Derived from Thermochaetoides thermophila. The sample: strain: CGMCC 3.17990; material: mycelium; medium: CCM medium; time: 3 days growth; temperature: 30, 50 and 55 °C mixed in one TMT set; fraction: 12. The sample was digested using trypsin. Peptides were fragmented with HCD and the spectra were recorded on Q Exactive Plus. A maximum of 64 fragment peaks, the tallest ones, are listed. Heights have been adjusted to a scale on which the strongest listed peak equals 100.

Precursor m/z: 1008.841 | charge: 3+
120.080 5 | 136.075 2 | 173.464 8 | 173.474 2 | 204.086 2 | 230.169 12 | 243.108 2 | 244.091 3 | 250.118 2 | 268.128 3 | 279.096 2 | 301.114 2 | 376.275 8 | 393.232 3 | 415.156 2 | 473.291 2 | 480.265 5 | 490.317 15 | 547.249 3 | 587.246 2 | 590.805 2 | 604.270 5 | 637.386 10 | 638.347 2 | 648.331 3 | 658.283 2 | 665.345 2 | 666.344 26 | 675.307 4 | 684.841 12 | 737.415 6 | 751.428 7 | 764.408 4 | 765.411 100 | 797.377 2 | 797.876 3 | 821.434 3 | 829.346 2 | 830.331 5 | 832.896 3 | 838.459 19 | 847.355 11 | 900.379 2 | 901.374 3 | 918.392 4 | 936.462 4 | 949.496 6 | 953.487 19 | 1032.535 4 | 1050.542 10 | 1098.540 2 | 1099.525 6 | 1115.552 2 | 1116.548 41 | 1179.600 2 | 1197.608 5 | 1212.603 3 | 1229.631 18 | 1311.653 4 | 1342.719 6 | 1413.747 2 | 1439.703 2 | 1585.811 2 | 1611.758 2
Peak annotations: 765.411 is b4; 1116.548 is y7; 666.344 is b3; 838.459 is y5; 953.487 is y6; 1229.631 is y8; 490.317 is y2; 230.169 is cleaved tag; 1050.542 is b7; 637.386 is y3; 376.275 is y1; 751.428 is y4; 737.415 is a4; 1342.719 is y9; 949.496 is b6; 1099.525 is y7-NH3; 604.270 is internal-PSTFNG; 1197.608 is b8; 480.265 is b2; 120.080 is Imm-F; 1032.535 is b7-H2O; 1311.653 is b9; 936.462 is y6-NH3; 648.331 is b3-H2O; 547.249 is internal-PSTFN; 1212.603 is y8-NH3; 821.434 is y5-NH3; 244.091 is internal-AGD; 393.232 is b1; 1098.540 is y7-H2O; 301.114 is internal-GAGD; 638.347 is a3; 136.075 is Imm-Y; 1413.747 is y10; 1179.600 is b8-H2O; 473.291 is y2-NH3; 243.108 is internal-NGA; 1611.758 is b13; 1439.703 is b11; 279.096 is internal-YD; 1585.811 is y12
First choice: (tmt)-YSWVPSTFNGAGDALIYDSNFNK(tmt)
How sure: 0.99
Mods: a TMT 6/10/11-plex tag on the N-terminus and a TMT 6/10/11-plex tag on K23 | Elemental formula: C134[13C]8H204N30[15N]2O41 | Monoisotopic mass: 3023.5071 Da | Intensity explained: 82% | Protein match: Beta-xylanase (CTHT_0050050, G0SBF1) | Position in protein: 304-326 | Species: Chaetomium thermophilum | Precursor neutral mass: 3023.501 Da | Order not shown by the fragments: P5-S6, G10-A11, G12-D13